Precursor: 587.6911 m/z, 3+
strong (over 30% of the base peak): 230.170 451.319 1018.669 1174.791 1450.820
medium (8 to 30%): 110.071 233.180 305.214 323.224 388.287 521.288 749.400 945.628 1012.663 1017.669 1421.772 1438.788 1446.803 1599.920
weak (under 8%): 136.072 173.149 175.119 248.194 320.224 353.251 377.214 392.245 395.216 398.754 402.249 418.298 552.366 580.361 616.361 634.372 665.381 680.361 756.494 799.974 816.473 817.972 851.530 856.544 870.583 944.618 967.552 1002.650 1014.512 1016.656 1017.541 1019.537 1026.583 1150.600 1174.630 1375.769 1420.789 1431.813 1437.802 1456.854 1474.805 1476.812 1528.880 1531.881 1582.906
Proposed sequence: (tmtpro)-SEIDK(tmtpro)EK(tmtpro) (prob. 90%); (tmtpro)-SELDK(tmtpro)EK(tmtpro) (prob. 5%)
These differ only by I and L, which have the same mass.
Modified residues: a TMTpro tag on the N-terminus, a TMTpro tag on K5 and a TMTpro tag on K7 | Molecular formula: C59[13C]21H136N12[15N]6O24 | Precursor mass error: +0.7 ppm | Intensity explained: 19% | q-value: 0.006 | Observed mass: 1760.051 Da | Residues whose order the peaks leave open: none
Peak assignments (best match):
451.319  y1
580.361  y2
1012.663  y3
392.245  b1
521.288  b2
634.372  b3
749.400  b4
616.361  b3-H2O
305.214  tag ion

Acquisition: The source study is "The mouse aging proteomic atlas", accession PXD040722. The biological material was derived from Mus musculus. The sample: strain: C57BL/6J; genotype: wild type; mixed in run: ages 6, 15, 24 and 30 months. Proteins were digested with trypsin. For these measurements the instrument was Orbitrap Fusion Lumos.